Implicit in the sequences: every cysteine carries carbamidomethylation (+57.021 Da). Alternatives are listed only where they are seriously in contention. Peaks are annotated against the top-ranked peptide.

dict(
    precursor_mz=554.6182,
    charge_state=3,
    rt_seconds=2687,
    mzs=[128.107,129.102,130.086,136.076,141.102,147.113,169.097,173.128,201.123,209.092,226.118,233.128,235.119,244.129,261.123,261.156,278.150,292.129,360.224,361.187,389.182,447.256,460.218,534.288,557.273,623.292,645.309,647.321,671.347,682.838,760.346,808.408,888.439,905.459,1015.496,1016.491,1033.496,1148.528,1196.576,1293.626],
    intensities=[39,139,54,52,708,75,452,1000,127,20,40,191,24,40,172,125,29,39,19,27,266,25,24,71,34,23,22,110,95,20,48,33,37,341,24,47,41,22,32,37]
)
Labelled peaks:
* 129.102 = y1-H2O
* 130.086 = y1-NH3
* 136.076 = imm Y
* 141.102 = int. PA-CO
* 147.113 = y1
* 169.097 = int. PA
* 173.128 = a2
* 201.123 = b2
* 226.118 = int. QP
* 233.128 = int. PY-CO
* 235.119 = int. PH
* 244.129 = y2-NH3
* 261.123 = int. PY
* 261.156 = y2
* 292.129 = int. YQ
* 360.224 = y3
* 389.182 = int. PYQ
* 447.256 = y4
* 460.218 = int. APYQ
* 534.288 = y5
* 557.273 = int. PAPYQ
* 623.292 = int. PYQPH
* 645.309 = int. PHHSSV
* 647.321 = y11++
* 671.347 = y6
* 682.838 = y12++
* 808.408 = y7
* 888.439 = y8-NH3
* 905.459 = y8
* 1016.491 = y9-NH3
* 1196.576 = y10
* 1293.626 = y11
Interpretation: SLPAPYQPHHSSVNK [0.99]
Modified residues: none | Molecular formula: C74H112N22O22 | Mass error: +0.4 ppm | Matched intensity: 95% | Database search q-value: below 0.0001 | Source protein: Uncharacterized protein (LtaPh_3007200, A0A640KLP6) | Neutral mass: 1660.833 Da | Residues whose order the peaks leave open: S1-L2, Y6-Q7

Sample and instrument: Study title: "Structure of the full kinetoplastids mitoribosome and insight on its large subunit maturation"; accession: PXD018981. Organisms in this study: Leishmania tarentolae and Trypanosoma cruzi cruzi. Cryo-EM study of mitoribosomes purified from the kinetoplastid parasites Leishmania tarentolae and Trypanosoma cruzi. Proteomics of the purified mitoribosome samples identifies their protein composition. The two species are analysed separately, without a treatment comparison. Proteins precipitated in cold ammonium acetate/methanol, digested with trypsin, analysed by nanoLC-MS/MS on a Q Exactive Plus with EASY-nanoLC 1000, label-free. Protease: trypsin.